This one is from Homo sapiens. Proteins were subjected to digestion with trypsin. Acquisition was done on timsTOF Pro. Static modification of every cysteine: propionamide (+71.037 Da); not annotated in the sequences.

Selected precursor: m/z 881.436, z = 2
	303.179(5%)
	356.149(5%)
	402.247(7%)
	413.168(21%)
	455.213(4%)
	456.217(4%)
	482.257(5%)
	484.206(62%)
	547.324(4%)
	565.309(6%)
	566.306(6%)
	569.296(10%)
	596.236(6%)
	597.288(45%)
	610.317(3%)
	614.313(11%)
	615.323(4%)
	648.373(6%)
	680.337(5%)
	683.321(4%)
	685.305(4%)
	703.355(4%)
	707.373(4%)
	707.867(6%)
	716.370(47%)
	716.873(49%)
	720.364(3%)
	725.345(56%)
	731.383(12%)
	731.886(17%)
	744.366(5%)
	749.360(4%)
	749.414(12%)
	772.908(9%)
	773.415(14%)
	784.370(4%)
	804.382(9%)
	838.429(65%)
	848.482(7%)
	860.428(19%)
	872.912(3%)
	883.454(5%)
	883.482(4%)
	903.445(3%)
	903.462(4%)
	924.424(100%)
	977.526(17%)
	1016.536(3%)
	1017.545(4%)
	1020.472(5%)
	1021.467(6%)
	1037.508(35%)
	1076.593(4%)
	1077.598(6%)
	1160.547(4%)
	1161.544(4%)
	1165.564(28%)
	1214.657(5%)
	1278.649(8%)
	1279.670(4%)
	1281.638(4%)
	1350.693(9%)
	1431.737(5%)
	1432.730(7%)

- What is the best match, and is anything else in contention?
  DPAEALQLPM[+15.9949]DYVQR
Posterior probability: 0.99

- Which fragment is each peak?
  303.179 is y2; 402.247 is y3; 413.168 is b4; 482.257 is int PAEAL; 484.206 is b5; 565.309 is y4; 569.296 is a6; 597.288 is b6; 610.317 is int PAEALQ; 680.337 is y5; 725.345 is b7; 838.429 is b8; 860.428 is y7-CH4SO; 872.912 is parent-NH3^2; 924.424 is y7; 1020.472 is y8-NH3; 1021.467 is y8-NH3 isotope; 1037.508 is y8; 1165.564 is y9; 1214.657 is y10-CH4SO; 1278.649 is y10